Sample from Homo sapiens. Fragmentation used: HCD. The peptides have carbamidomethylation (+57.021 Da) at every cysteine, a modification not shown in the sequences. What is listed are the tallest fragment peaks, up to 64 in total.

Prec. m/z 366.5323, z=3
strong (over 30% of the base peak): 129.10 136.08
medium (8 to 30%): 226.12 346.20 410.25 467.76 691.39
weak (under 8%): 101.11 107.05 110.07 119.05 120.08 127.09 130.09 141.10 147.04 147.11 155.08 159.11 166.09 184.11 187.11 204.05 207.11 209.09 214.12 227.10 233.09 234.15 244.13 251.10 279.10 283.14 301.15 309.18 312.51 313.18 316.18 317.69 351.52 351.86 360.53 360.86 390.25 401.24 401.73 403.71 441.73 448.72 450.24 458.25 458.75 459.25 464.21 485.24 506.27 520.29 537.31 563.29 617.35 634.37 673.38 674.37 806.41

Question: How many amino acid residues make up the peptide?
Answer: 9 amino acid residues.

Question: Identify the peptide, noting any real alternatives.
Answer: YDKGPFRSK, probability 99%

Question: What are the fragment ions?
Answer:
y1	147.11
y2	234.15
y3	390.25
y4	537.31
y5	634.37
y5²⁺	317.69
y6	691.39
y6²⁺	346.20
y7²⁺	410.25
y8²⁺	467.76
b2	279.10
b4	464.21
y1-H2O	129.10
y1-NH3	130.09
y4-NH3	520.29
y5-NH3²⁺	309.18
y6-H2O	673.38
y6-NH3	674.37
y7-H2O²⁺	401.24
y7-NH3²⁺	401.73
y8-H2O²⁺	458.75
y8-NH3²⁺	459.25
a2	251.10
p-H2O³⁺	360.53
p-NH3³⁺	360.86
int. GP-CO	127.09
int. GP	155.08
int. DK	244.13
int. DKG	301.15
int. GPFR	458.25
imm K	101.11
imm F	120.08
imm Y	136.08

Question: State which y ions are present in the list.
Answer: y1, y2, y3, y4, y5, y6, y7 and y8.